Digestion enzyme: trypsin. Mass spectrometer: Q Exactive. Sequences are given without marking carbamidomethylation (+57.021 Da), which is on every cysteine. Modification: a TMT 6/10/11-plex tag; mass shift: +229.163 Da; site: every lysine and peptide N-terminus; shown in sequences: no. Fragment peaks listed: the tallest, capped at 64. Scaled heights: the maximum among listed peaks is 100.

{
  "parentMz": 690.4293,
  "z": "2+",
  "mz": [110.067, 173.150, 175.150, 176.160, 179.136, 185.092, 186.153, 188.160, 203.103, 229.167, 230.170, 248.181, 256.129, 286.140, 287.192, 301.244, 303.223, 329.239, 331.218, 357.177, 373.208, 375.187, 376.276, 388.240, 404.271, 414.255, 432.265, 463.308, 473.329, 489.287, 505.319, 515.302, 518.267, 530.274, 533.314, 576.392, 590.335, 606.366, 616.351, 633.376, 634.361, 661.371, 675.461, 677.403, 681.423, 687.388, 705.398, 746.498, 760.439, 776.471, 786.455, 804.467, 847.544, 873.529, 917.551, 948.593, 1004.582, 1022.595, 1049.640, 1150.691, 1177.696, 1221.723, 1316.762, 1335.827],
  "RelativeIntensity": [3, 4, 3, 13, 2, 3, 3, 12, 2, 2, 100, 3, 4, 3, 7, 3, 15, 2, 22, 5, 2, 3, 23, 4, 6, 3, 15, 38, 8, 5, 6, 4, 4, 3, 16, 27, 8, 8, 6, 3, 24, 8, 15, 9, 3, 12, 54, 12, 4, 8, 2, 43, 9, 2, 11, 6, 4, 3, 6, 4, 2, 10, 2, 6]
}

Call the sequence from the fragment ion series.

The precursor, m/z 690.4293 with charge state 2+, has neutral mass 1378.844 Da.

y series, reading in from the C-terminus, initial value water plus a proton (19.018):
y1 376.276: +357.258 = K(+229.16)
y2 463.308: +87.032 = S
y3 576.392: +113.084 = L/I
y4 675.461: +99.069 = V
y5 746.498: +71.037 = A
y6 847.544: +101.046 = T
y7 948.593: +101.049 = T
y8 1049.640: +101.047 = T
Subtract the last y ion from the whole peptide (MH+): 330.21 = T with the terminal +229.16

Here is the b series, read from the N-terminus and starting from a proton (1.007):
b1 331.218: +330.211 = T with the terminal +229.16
b2 432.265: +101.047 = T
b3 533.314: +101.049 = T
b4 634.361: +101.047 = T
b5 705.398: +71.037 = A
b6 804.467: +99.069 = V
b7 917.551: +113.084 = L/I
b8 1004.582: +87.031 = S
Step from the final b ion to the whole peptide (MH+ - H2O): 357.26 = K(+229.16)

TTTTAVISK matches; calculated mass 1378.844 Da. The steps do not tell L from I, so the letters chosen there are not shown by the ladders.

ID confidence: near certain
Peak assignments:
m/z 376.28: y1
m/z 463.31: y2
m/z 576.39: y3
m/z 675.46: y4
m/z 746.50: y5
m/z 847.54: y6
m/z 948.59: y7
m/z 1049.64: y8
m/z 331.22: b1
m/z 432.27: b2
m/z 533.31: b3
m/z 634.36: b4
m/z 705.40: b5
m/z 804.47: b6
m/z 917.55: b7
m/z 1004.58: b8
m/z 414.26: b2-H2O
m/z 515.30: b3-H2O
m/z 616.35: b4-H2O
m/z 687.39: b5-H2O
m/z 786.46: b6-H2O
m/z 303.22: a1
m/z 404.27: a2
m/z 505.32: a3
m/z 606.37: a4
m/z 677.40: a5
m/z 776.47: a6
m/z 681.42: p-H2O^2
m/z 185.09: internal TT-H2O
m/z 203.10: internal TT
m/z 373.21: internal TTAV
m/z 375.19: internal TTTA
m/z 230.17: whole tag